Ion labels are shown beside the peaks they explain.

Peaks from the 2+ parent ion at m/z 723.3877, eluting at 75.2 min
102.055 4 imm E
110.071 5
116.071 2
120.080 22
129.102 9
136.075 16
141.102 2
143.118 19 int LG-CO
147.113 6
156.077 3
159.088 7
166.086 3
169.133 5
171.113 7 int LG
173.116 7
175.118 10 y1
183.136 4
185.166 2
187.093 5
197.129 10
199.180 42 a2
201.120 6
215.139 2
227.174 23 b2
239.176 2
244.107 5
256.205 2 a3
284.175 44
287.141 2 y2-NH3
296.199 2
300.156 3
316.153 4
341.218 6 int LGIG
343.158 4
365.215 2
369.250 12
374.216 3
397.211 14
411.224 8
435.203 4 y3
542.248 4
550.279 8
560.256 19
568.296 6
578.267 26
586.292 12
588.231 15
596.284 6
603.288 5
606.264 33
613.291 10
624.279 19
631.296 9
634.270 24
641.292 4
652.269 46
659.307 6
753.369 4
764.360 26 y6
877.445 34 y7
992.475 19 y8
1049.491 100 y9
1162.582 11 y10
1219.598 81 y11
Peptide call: LLGIGDIESLMER, 99%
Molecular formula: C62H108N16O21S
Calculated monoisotopic mass: 1444.7596 Da
Error: +0.9 ppm
Matched intensity: 45%
Bonds covered: 8 of 12
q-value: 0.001
Precursor neutral mass: 1444.761 Da

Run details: Proteins were subjected to digestion with trypsin.